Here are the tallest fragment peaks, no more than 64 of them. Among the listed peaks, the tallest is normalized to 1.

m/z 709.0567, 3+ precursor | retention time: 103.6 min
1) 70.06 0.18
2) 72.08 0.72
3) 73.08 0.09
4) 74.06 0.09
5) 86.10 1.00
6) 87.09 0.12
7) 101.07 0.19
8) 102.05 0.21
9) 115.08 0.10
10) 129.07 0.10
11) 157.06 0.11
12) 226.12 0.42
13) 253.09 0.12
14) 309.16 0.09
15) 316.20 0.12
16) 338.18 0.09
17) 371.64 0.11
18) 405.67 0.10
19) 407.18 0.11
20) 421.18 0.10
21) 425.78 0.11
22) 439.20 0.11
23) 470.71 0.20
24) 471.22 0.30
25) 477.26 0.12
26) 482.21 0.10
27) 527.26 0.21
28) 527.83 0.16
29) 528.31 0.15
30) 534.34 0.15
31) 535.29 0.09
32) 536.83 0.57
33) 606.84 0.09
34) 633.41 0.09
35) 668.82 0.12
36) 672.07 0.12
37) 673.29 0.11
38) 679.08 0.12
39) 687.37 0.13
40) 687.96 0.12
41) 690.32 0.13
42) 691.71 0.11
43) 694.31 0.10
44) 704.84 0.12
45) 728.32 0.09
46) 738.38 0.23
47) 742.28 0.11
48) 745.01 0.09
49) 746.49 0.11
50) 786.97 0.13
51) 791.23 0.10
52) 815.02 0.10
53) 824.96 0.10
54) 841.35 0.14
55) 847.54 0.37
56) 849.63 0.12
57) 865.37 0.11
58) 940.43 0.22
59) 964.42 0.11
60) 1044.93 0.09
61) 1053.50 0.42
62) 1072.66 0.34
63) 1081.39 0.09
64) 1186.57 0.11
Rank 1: M(ox)GPSHDTVVLPQTLVVLFR [0.90]
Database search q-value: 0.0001
Protein match: Uncharacterized protein (HFX_0932, I3R341)
Residues: 99-117
Neutral mass: 2124.148 Da
Stretches of unproven order: M1-T7, P11-Q12, V16-R19
Peak labels:
70.06,Imm-P
72.08,Imm-V
86.10,Imm-L/I
226.12,int PQ
253.09,int HD
371.64,b(7)++
421.18,b(8)++
470.71,b(9)++
527.26,b(10)++
527.83,y(9)-H2O++
528.31,y(9)-NH3++
534.34,y(4)
536.83,y(9)++
633.41,y(5)
738.38,b(14)-NH3++
742.28,b(7)
746.49,y(6)
841.35,b(8)
847.54,y(7)
940.43,b(9)
1053.50,b(10)
1072.66,y(9)

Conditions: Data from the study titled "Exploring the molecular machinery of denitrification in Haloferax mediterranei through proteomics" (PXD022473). Sample organism: Haloferax mediterranei ATCC 33500. Digestion enzyme: trypsin. Tandem mass spectra were obtained by CID.